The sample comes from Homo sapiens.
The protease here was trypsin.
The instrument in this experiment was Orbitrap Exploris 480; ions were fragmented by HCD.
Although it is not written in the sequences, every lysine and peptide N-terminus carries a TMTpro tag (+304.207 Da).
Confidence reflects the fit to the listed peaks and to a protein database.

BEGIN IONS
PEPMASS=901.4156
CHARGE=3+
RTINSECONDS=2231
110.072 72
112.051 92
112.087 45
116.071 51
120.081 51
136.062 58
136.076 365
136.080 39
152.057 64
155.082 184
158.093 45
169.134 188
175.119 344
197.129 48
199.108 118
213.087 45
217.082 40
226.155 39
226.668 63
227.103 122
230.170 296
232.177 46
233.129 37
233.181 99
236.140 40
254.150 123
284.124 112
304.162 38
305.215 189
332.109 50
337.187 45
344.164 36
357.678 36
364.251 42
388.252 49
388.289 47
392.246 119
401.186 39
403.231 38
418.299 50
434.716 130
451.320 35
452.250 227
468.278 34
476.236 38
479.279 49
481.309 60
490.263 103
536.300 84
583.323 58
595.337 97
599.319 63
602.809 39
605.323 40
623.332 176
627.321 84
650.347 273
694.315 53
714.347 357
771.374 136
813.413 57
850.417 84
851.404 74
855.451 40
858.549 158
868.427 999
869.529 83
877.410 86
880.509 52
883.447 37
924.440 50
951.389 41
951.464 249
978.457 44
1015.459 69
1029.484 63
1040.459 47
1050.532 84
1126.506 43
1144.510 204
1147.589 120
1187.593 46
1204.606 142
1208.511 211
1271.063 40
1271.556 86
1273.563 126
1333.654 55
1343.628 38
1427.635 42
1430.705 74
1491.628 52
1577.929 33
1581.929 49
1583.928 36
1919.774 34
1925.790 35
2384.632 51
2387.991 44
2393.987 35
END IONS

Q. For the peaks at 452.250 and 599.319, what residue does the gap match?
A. The match is phenylalanine (F): gap 147.069, residue mass 147.068.

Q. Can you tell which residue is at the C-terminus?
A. Arginine, R.

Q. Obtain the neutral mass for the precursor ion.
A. Taking the proton mass 1.00728 off the m/z and then multiplying by 3 gives 2701.225 Da.

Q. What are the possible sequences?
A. M[+15.9949]FDYTDDPEGPVM[+15.9949]PGSHSVER (90%)

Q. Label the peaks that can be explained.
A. [(110.072, "imm(H)"), (112.087, "imm(R-NH3)"), (120.081, "imm(F)"), (136.076, "imm(Y)"), (158.093, "y1-NH3+"), (175.119, "y1+"), (254.150, "int. GPV"), (284.124, "int. PEG"), (304.162, "y2+"), (305.215, "whole tag"), (332.109, "int. TDD"), (344.164, "int. PVM[+15.9949]"), (357.678, "y6++"), (401.186, "int. GPVM[+15.9949]"), (403.231, "y3+"), (434.716, "y8++"), (452.250, "b1+"), (490.263, "y4+"), (599.319, "b2+"), (627.321, "y5+"), (650.347, "b3-CH4SO+"), (714.347, "b3+"), (771.374, "y7+"), (813.413, "b4-CH4SO+"), (850.417, "y8-H2O+"), (851.404, "y8-NH3+"), (868.427, "y8+"), (877.410, "b4+"), (951.464, "y9-CH4SO+"), (978.457, "b5+"), (1015.459, "y9+"), (1029.484, "b6-CH4SO+"), (1050.532, "y10-CH4SO+"), (1144.510, "b7-CH4SO+"), (1147.589, "y11-CH4SO+"), (1204.606, "y12-CH4SO+"), (1208.511, "b7+"), (1333.654, "y13-CH4SO+"), (1427.635, "b10-CH4SO+"), (1430.705, "y14-CH4SO+"), (1491.628, "b10+")]

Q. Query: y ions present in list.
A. y1, y2, y3, y4, y5, y6, y7, y8 and y9.